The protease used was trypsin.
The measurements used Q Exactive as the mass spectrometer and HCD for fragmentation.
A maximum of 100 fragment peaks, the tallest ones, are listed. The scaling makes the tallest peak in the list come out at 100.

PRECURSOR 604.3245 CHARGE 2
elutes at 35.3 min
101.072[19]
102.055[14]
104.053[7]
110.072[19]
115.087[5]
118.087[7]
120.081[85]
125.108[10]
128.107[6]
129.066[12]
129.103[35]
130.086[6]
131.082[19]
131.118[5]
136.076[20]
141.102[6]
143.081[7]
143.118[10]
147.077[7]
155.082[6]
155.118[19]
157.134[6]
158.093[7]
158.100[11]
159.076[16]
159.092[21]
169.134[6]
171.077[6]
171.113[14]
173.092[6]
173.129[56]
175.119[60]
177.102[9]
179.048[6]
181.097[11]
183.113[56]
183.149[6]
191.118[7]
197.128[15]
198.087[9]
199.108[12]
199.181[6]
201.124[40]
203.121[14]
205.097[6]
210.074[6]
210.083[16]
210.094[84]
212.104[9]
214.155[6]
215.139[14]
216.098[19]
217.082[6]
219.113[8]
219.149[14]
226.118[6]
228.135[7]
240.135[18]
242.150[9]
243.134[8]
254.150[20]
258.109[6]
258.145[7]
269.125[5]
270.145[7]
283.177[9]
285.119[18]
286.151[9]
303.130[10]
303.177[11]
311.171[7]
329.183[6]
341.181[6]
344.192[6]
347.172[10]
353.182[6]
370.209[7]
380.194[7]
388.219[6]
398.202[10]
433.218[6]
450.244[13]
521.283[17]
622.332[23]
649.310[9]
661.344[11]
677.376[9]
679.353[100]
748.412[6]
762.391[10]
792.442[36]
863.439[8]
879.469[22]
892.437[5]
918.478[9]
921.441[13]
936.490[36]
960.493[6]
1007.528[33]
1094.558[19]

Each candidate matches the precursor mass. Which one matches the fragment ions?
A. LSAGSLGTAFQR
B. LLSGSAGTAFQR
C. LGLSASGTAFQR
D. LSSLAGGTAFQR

Selected: A, LSAGSLGTAFQR. Ion types: b and y; matched: 13 for A, 7 for B, 8 for C and 9 for D.

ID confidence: 0.99
Interpreted peaks:
y1 175.12
y2 303.18
y3 450.24
y4 521.28
y5 622.33
y6 679.35
y7 792.44
y8 879.47
y9 936.49
y10 1007.53
y11 1094.56
b2 201.12
b4 329.18
y1-NH3 158.09
y2-NH3 286.15
y3-NH3 433.22
y6-H2O 661.34
y9-H2O 918.48
b2-H2O 183.11
b3-H2O 254.15
b4-H2O 311.17
b5-H2O 398.20
a2 173.13
int(AG) 129.07
int(SA-CO) 131.08
int(LG-CO) 143.12
int(TA-H2O) 155.08
int(SA) 159.08
int(LG) 171.11
int(TA) 173.09
int(AF-CO) 191.12
int(SAG-H2O) 198.09
int(SAG) 216.10
int(AF) 219.11
int(GSL-H2O) 240.14
int(GSL) 258.15
int(SAGS) 303.13
int(AFQ) 347.17
Imm-Q 101.07
Imm-F 120.08